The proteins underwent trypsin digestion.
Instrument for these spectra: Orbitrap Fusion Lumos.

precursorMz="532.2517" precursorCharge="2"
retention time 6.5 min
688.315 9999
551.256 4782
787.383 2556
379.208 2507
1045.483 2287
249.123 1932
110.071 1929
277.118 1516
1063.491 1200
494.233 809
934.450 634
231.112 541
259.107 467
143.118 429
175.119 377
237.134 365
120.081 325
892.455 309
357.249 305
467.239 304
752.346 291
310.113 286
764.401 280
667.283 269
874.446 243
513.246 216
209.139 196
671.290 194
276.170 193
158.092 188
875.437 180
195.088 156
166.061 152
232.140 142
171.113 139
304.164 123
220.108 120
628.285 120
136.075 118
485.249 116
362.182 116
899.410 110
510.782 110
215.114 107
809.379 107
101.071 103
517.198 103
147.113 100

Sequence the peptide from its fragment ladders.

Taking the precursor at m/z 532.2517 with its charge of 2+, we get a neutral mass of 1062.489 Da.

The y series is read from the C-terminus and starts from water plus a proton (19.018):
y1 175.119: +156.101 = R
y2 232.140: +57.021 = G
y3 379.208: +147.068 = F
y4 494.233: +115.025 = D
y5 551.256: +57.023 = G
y6 688.315: +137.059 = H
y7 787.383: +99.068 = V
y8 934.450: +147.067 = F
Mass difference, last y ion to MH+: 129.05 = E

b series read N-terminus first; origin at a proton (1.007):
b2 277.118: +276.111 = a gap (could be E + F, in either order)
b4 513.246: +236.128 = a gap (could be H + V, in either order)

With a calculated mass of 1062.488 Da, EFVHGDFGR is the matched peptide.

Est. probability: 99%
Assignments: {"y6": 688.315, "y5": 551.256, "y7": 787.383, "y3": 379.208, "a2": 249.123, "imm. H": 110.071, "b2": 277.118, "prec": 1063.491, "y4": 494.233, "y8": 934.450, "b2-H2O": 259.107, "y1": 175.119, "int. VH": 237.134, "imm. F": 120.081, "int. HGD": 310.113, "b6-H2O": 667.283, "b4": 513.246, "int. VH-CO": 209.139, "y6-NH3": 671.290, "y1-NH3": 158.092, "int. HG": 195.088, "y2": 232.140, "a4": 485.249, "y3-NH3": 362.182, "y2-NH3": 215.114}